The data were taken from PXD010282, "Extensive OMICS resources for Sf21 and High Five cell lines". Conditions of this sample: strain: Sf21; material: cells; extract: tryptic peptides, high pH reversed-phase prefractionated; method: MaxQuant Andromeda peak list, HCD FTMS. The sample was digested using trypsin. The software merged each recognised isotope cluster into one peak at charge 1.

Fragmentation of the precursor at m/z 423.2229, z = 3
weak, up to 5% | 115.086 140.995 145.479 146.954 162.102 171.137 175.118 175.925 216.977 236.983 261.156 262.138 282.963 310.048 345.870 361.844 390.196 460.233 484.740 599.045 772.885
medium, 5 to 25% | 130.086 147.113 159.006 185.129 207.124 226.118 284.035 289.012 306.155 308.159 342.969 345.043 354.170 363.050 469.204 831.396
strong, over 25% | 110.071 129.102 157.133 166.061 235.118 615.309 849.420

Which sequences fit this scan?
- IAPHPHPQQDK - firm

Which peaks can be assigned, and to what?
110.071 [H immonium], 129.102 [y1-H2O], 130.086 [y1-NH3], 147.113 [y1], 157.133 [a2], 185.129 [b2], 207.124 [PH-CO internal], 226.118 [PQ internal], 235.118 [PH internal], 262.138 [y2], 306.155 [APH internal], 308.159 [y5++], 390.196 [y3], 460.233 [PHPQ internal], 469.204 [PQQD internal], 484.740 [y8-H2O++], 615.309 [y5], 831.396 [y7-H2O], 849.420 [y7]

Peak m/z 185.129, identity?
m/z 185.129 = b2; the first 2 residues (IA), charge 1+.

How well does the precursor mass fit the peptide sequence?
That is an error of 0.0 ppm, since the calculated m/z is 423.2229.